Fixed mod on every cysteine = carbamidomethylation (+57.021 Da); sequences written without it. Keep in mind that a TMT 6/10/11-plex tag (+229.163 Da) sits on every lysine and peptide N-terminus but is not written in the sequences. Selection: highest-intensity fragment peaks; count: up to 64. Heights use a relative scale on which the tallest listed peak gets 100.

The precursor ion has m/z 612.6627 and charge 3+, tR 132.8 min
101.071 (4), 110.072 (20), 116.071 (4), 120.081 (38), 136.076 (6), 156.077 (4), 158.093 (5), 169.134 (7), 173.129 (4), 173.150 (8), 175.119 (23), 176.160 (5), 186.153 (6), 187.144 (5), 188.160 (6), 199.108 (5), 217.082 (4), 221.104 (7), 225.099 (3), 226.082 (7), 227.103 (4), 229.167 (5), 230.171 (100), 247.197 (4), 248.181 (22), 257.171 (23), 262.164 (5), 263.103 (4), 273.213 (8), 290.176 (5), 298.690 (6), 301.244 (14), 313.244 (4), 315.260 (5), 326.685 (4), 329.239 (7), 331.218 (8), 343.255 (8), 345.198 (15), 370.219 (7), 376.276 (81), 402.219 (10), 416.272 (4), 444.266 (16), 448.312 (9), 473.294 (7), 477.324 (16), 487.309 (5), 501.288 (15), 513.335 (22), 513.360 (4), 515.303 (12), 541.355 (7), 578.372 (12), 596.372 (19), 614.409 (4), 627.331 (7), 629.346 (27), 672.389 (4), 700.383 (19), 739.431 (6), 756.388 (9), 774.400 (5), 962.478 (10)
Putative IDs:
1. DVANAFDTIM[Oxidation]HK | near certain
Modifications: oxidation on M10; Formula: C75[13C]8H132N18[15N]2O24S; Bond coverage: 8 of 11; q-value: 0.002; Measured neutral mass: 1834.966 Da; Specificity: one end was not made by the enzyme
Marked peaks: 110.072 [imm. H], 120.081 [imm. F], 230.171 [cleaved tag], 257.171 [y(2)(2+)], 345.198 [b(1)], 376.276 [y(1)], 416.272 [a(2)], 444.266 [b(2)], 487.309 [a(3)], 513.335 [y(2)], 515.303 [b(3)], 596.372 [y(3)-CH4SO], 629.346 [b(4)], 672.389 [a(5)], 700.383 [b(5)], 962.478 [b(7)]

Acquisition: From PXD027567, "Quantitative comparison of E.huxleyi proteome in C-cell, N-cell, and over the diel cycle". The analysed material came from Emiliania huxleyi. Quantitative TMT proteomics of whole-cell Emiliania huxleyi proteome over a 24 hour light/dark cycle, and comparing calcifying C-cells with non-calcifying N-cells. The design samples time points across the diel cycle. Protein digestion was performed with trypsin. Which instrument and fragmentation? Q Exactive HF and HCD.